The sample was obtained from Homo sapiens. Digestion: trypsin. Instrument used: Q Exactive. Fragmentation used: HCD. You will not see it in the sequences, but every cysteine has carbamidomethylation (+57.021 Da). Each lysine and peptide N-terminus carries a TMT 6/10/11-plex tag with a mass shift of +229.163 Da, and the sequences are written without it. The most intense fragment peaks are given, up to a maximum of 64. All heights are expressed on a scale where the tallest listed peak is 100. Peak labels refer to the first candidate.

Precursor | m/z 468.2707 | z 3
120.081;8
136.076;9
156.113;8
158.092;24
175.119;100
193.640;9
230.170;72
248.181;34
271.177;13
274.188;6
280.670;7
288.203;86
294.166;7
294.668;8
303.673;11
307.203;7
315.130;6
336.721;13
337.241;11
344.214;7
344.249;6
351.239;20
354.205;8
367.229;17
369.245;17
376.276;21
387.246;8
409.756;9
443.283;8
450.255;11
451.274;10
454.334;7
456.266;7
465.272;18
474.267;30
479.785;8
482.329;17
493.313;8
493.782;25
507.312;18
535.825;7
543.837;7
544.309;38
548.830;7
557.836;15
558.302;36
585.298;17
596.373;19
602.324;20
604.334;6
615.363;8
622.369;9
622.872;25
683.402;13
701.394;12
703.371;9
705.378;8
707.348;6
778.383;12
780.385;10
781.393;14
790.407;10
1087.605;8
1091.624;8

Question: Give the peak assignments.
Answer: 158.092: y1-NH3, 175.119: y1, 193.640: b1++, 230.170: cleaved tag, 271.177: y2-NH3, 288.203: y2, 307.203: b3++, 315.130: int. QGE, 456.266: b6-H2O++, 465.272: b6++, 474.267: y4, 482.329: b2-NH3, 493.782: b7++, 558.302: b8++, 585.298: y5-NH3, 596.373: b3-NH3, 602.324: y5, 683.402: b4-NH3, 703.371: y6, 790.407: y7

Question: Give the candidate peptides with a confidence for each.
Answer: {"RLNSTQGEIR": "secure"}

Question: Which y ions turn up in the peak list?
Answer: y1, y2, y4, y5, y6 and y7.

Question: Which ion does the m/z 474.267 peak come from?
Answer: It is y4 at m/z 474.267: the last 4 residues (GEIR), charge 1+.

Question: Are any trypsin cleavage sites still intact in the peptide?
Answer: Yes, 1; the enzyme did not cut after R1.

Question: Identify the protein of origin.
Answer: Arginine-glutamic acid dipeptide repeats protein (RERE, Q9P2R6), residues 278 to 287.